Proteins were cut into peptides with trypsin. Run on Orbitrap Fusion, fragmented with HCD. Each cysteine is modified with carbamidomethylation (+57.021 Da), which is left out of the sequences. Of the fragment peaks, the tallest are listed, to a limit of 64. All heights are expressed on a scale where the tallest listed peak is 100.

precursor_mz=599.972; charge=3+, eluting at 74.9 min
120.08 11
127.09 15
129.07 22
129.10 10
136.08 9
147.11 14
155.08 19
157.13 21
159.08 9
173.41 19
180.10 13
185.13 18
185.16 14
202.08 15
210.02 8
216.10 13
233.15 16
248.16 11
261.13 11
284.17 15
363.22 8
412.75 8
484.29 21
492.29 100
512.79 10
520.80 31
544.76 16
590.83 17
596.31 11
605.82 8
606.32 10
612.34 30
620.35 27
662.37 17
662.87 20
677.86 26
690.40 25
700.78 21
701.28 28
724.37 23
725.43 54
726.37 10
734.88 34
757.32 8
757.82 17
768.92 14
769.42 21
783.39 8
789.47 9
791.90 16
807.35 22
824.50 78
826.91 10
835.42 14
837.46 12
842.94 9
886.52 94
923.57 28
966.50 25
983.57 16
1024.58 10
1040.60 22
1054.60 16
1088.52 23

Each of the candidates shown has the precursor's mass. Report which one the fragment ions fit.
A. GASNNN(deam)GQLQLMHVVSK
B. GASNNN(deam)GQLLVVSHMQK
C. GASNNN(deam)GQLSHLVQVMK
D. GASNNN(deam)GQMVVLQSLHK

Choose D, GASNNN(deam)GQMVVLQSLHK. b and y ions matched in the spectrum: 9 for A, 9 for B, 9 for C and 17 for D.

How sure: probable
Peak identities:
y1 147.11
y2 284.17
y4 484.29
y5 612.34
y6 725.43
y6(2+) 363.22
y7 824.50
y7(2+) 412.75
y8 923.57
y9 1054.60
y11(2+) 620.35
y12(2+) 677.86
y13(2+) 734.88
y14(2+) 791.90
y15(2+) 835.42
b2 129.07
b3 216.10
y1-H2O 129.10
y13-NH3(2+) 726.37
y14-NH3(2+) 783.39
y15-NH3(2+) 826.91